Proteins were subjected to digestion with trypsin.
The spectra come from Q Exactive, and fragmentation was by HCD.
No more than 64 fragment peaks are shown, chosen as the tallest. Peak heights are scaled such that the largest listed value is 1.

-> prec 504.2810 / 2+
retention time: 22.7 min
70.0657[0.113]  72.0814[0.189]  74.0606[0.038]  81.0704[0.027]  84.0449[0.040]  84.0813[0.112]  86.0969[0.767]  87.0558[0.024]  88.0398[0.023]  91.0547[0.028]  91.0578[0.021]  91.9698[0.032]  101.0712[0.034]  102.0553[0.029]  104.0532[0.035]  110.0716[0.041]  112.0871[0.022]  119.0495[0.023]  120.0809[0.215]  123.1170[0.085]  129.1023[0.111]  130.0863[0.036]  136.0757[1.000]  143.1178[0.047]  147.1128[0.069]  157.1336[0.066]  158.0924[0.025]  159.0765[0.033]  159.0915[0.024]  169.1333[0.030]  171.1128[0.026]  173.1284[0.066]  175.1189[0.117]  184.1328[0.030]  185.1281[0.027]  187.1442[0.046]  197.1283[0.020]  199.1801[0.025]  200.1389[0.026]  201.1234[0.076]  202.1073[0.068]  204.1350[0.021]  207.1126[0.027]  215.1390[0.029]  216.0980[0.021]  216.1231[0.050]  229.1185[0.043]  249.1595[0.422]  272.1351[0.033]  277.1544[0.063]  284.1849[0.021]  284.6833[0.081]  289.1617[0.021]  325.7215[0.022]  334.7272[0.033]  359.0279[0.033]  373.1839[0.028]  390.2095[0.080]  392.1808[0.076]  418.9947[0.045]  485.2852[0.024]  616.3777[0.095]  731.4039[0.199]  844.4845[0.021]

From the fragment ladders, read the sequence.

The precursor is at m/z 504.2810, its charge is 2+, and its neutral mass is 1006.547 Da.

y series | from C-terminus | start H2O + H+ (19.018):
y1 175.1189: +156.1011 = R
y2 289.1617: +114.0428 = N
y3 390.2095: +101.0478 = T
y5 616.3777: +226.1682 = maybe L/I + L/I
y6 731.4039: +115.0262 = D
y7 844.4845: +113.0806 = L/I
Remaining mass between the last y ion and MH+: 163.07 = Y

In the b series, reading runs from the N-terminus and begins at a proton (1.007):
b2 277.1544: +276.1471 = possibly L/I + Y
b3 392.1808: +115.0264 = D

Partial sequence: YLD(226.1682 Da)TNR. L stands for leucine or isoleucine, which have the same mass.

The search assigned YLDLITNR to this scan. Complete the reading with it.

LI accounts for the 226.1682 gap (calc. 226.168).
Total: 1006.545 Da calculated, 1006.547 Da from the precursor.

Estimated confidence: 99%
Interpreted peaks: 136.0757 is imm(Y) | 86.0969 is imm(L/I) | 249.1595 is a2 | 731.4039 is y6 | 175.1189 is y1 | 616.3777 is y5 | 390.2095 is y3 | 392.1808 is b3 | 201.1234 is internal LD-CO | 277.1544 is b2 | 187.1442 is internal IT-CO | 229.1185 is internal LD | 74.0606 is imm(T) | 272.1351 is y2-NH3 | 215.1390 is internal IT | 373.1839 is y3-NH3 | 158.0924 is y1-NH3 | 87.0558 is imm(N) | 485.2852 is y4-H2O | 88.0398 is imm(D) | 112.0871 is imm(R-NH3) | 844.4845 is y7 | 289.1617 is y2 | 216.0980 is internal TN | 197.1283 is internal IT-H2O